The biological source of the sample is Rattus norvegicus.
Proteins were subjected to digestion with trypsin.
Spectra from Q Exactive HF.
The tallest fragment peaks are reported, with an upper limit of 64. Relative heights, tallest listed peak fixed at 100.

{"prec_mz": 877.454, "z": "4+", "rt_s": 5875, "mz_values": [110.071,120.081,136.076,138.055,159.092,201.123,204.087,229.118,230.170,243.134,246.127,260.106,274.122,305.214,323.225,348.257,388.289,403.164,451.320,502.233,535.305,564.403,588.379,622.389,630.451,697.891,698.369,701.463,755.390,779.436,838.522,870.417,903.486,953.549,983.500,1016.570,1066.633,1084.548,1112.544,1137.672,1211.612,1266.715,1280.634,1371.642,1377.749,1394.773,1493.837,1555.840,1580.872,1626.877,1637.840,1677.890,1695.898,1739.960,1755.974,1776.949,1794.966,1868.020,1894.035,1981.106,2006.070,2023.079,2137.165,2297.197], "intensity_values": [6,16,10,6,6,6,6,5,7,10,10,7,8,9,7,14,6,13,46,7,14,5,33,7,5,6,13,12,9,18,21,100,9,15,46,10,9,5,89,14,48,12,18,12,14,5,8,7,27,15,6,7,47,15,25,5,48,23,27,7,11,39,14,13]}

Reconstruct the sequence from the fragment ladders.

Precursor m/z = 877.454, charge = 4+, neutral mass = 3505.787 Da.

Reading from the C-terminal end, the y series starts at water plus a proton (19.018):
y1 451.320: +432.302 = K(+304.21)
y2 588.379: +137.059 = H
y3 701.463: +113.084 = L/I
y4 838.522: +137.059 = H
y5 953.549: +115.027 = D
y6 1066.633: +113.084 = L/I
y7 1137.672: +71.039 = A
y8 1266.715: +129.043 = E
y9 1394.773: +128.058 = Q
y10 1493.837: +99.064 = V
y11 1580.872: +87.035 = S
y12 1695.898: +115.026 = D
y13 1794.966: +99.068 = V
y14 1894.035: +99.069 = V
y15 2023.079: +129.044 = E
From the last y ion to the whole peptide (MH+): 1483.72 = an unassigned stretch

b series, N-terminal residue first, counted from a proton (1.007):
b2 535.305: +534.298 = perhaps E + T, or M + V, after taking off the terminal +304.21 (order unknown)
b3 698.369: +163.064 = Y
b4 755.390: +57.021 = G
b5 870.417: +115.027 = D
b6 983.500: +113.083 = L/I
b7 1112.544: +129.044 = E
b8 1211.612: +99.068 = V
b9 1371.642: +160.030 = C(+57.02)

From b 1371.642, y 2023.079 and the neutral mass: 113.08 = L/I

The steps fix {534.298}YGDLEVC(cam)LEVVDSVQEALDHLHK(tmtpro), where a mass stands for residues that they leave open. Any L could be I.

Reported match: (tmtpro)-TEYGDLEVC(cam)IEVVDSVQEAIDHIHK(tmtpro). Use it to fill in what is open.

(tmtpro)-TE accounts for the 534.298 gap (calc. 534.297).
The whole peptide comes to 3505.790 Da, against 3505.787 measured.

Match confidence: very high, 99%
Marked peaks: 110.071 is Imm-H, 136.076 is Imm-Y, 201.123 is internal DL-28, 229.118 is internal DL, 243.134 is internal LE, 246.127 is internal C(cam)I-28, 260.106 is internal VC(cam), 274.122 is internal C(cam)I, 305.214 is cleaved tag, 403.164 is internal C(cam)IE, 451.320 is y1, 502.233 is internal LEVC(cam), 535.305 is b2, 588.379 is y2, 697.891 is y9(2+), 698.369 is b3, 701.463 is y3, 755.390 is b4, 838.522 is y4, 870.417 is b5, 953.549 is y5, 983.500 is b6, 1066.633 is y6, 1084.548 is a7, 1112.544 is b7, 1137.672 is y7, 1211.612 is b8, 1266.715 is y8, 1371.642 is b9, 1377.749 is y9-17, 1394.773 is y9, 1493.837 is y10, 1580.872 is y11, 1677.890 is y12-18, 1695.898 is y12, 1776.949 is y13-18, 1794.966 is y13, 1894.035 is y14, 2023.079 is y15